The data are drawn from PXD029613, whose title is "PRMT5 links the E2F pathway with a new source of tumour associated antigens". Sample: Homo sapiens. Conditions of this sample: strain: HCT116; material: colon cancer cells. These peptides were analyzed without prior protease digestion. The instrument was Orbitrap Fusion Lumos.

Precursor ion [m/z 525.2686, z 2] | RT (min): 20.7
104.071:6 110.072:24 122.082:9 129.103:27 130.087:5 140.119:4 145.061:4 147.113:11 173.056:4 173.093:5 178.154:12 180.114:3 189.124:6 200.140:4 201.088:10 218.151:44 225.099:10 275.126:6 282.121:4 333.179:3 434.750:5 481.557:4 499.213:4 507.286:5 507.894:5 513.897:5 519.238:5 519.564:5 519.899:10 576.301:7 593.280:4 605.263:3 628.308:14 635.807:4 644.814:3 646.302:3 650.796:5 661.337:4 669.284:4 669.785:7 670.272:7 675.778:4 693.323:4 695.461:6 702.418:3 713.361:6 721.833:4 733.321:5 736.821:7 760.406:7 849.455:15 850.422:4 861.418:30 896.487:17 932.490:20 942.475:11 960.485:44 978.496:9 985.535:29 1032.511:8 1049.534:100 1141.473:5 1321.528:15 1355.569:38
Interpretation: AEM[+15.9949]EKQKVA - 99%
Modified residues: oxidation on M3
Molecular formula: C43H76N12O16S
Mass error: +0.3 ppm
Taxon: Homo sapiens
Order taken from the database: E4-K5
Matched peaks: 173.093 [a2], 189.124 [y2], 201.088 [b2], 605.263 [b5], 702.418 [y6], 733.321 [b6], 849.455 [y7], 861.418 [b7], 896.487 [b8-CH4SO], 932.490 [a8], 942.475 [b8-H2O], 960.485 [b8], 978.496 [y8], 1049.534 [p]